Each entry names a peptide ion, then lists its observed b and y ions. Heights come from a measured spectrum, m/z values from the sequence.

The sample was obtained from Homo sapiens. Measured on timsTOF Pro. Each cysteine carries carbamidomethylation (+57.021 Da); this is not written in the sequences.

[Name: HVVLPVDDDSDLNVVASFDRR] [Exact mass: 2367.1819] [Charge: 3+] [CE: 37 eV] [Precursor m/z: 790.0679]
m/z  int  Ion
237.135  40  b2
331.220  32  y2
336.203  100  b3
380.721  20  b7²⁺
449.287  24  b4
588.828  43  y10²⁺
645.408  22  b6
680.347  28  y5
689.857  22  y12²⁺
747.371  28  y13²⁺
759.875  20  b14²⁺
804.884  36  y14²⁺
850.453  23  y7
862.398  45  y15²⁺
911.932  18  y16²⁺
960.458  79  y17²⁺
961.978  11  b18²⁺
990.489  12  b9
1017.000  38  y18²⁺
1019.492  23  b19²⁺
1066.535  67  y19²⁺
1097.542  22  b20²⁺
1116.069  23  y20²⁺
1192.548  4  b11

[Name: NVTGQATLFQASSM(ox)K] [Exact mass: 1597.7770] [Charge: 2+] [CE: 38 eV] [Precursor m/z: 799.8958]
m/z  int  Ion
214.119  100  b2
294.148  73  y2
315.166  36  b3
381.180  51  y3
468.212  97  y4
500.246  27  b5
539.249  56  y5
571.283  64  b6
667.308  85  y6
672.331  24  b7
814.376  33  y7
927.460  43  y8
932.484  42  b9
1028.508  84  y9
1099.545  94  y10
1218.611  31  b12
1227.604  60  y11
1284.625  12  y12
1385.673  12  y13

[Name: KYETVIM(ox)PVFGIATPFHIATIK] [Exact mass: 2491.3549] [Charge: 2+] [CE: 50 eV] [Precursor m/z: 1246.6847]
m/z  int  Ion
361.245  55  y3
432.282  43  y4
522.256  43  b4
545.366  40  y5
621.324  74  b5
682.425  81  y6
734.408  100  b6
881.444  45  b7
926.546  25  y8
978.496  45  b8
1098.631  80  y10
1268.736  46  y12

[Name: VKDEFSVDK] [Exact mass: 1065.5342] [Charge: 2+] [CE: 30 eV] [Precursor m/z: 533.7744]
m/z  int  Ion
262.140  100  y2
361.208  15  y3
448.240  75  y4
472.240  46  b4
595.309  61  y5
619.309  74  b5
706.341  63  b6
724.351  64  y6
839.378  85  y7
920.436  22  b8
967.473  74  y8

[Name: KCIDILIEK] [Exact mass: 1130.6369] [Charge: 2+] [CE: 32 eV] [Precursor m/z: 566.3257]
m/z  int  Ion
276.155  75  y2
289.133  70  b2
389.239  67  y3
402.217  41  b3
502.324  59  y4
517.244  60  b4
615.408  38  y5
630.328  81  b5
730.435  56  y6
743.412  100  b6
843.519  16  y7
856.496  33  b7
985.539  46  b8
1003.549  55  y8

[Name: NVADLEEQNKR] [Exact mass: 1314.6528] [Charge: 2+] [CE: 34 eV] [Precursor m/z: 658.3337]
m/z  int  Ion
214.119  45  b2
285.156  63  b3
303.214  42  y2
400.183  21  b4
513.267  20  b5
545.315  37  y4
642.309  61  b6
674.358  60  y5
803.401  61  y6
916.485  55  y7
1031.512  100  y8
1102.549  20  y9

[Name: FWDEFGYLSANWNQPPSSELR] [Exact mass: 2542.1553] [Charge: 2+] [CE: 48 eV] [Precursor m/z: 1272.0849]
m/z  int  Ion
725.293  63  b5
785.415  60  y7
1027.517  50  y9
1058.462  47  b8
1213.596  100  y10

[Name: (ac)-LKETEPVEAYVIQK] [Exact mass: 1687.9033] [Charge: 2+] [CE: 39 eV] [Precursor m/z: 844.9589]
m/z  int  Ion
275.171  47  y2
284.197  32  b2
388.255  50  y3
413.239  17  b3
487.324  51  y4
514.287  33  b4
643.330  100  b5
650.387  32  y5
721.424  29  y6
839.451  26  b7
850.467  8  y7
949.535  15  y8
968.494  6  b8
1039.531  24  b9
1046.588  43  y9
1175.631  22  y10
1202.594  7  b10
1276.678  6  y11
1405.721  34  y12
1414.746  26  b12
1542.805  6  b13

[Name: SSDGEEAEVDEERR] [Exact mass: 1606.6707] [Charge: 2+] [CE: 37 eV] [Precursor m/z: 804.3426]
m/z  int  Ion
589.305  73  y4
605.205  88  b6
704.332  88  y5
803.401  57  y6
805.285  100  b8
1019.380  95  b10
1132.523  45  y9
1148.423  54  b11

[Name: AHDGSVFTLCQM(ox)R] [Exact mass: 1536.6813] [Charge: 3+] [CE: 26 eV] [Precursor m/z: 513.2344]
m/z  int  Ion
305.625  80  y4²⁺
322.154  56  y2
381.152  83  b4
408.188  54  b8²⁺
412.691  57  y6²⁺
450.213  53  y3
468.184  78  b5
567.252  79  b6
579.276  46  y9²⁺
610.244  100  y4
714.321  65  b7
723.328  53  y5
733.829  84  y12²⁺
815.368  63  b8
824.375  54  y6
928.452  53  b9

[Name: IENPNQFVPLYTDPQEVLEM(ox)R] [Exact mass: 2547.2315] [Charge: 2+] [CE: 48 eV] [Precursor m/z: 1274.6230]
m/z  int  Ion
451.197  27  y3
564.281  76  y4
843.400  26  b7
942.468  77  b8
1017.503  100  y8
1315.668  40  b11

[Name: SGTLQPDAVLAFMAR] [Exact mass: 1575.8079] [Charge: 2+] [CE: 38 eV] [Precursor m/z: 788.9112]
m/z  int  Ion
246.108  38  b3
359.193  67  b4
377.197  72  y3
487.251  100  b5
524.265  38  y4
584.304  30  b6
595.302  58  y5
708.386  27  y6
770.368  5  b8
807.455  28  y7
869.436  32  b9
878.492  38  y8
982.520  5  b10
993.519  7  y9
1053.557  17  b11
1090.571  99  y10
1218.630  22  y11
1489.783  5  y14

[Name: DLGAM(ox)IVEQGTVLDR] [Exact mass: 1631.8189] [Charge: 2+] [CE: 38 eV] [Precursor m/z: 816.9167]
m/z  int  Ion
229.118  36  b2
286.140  22  b3
357.177  9  b4
403.230  76  y3
504.212  8  b5
603.346  56  y5
617.296  46  b6
660.367  66  y6
716.365  47  b7
788.426  100  y7
845.407  34  b8
917.469  52  y8
1016.537  64  y9
1129.621  37  y10
1276.657  15  y11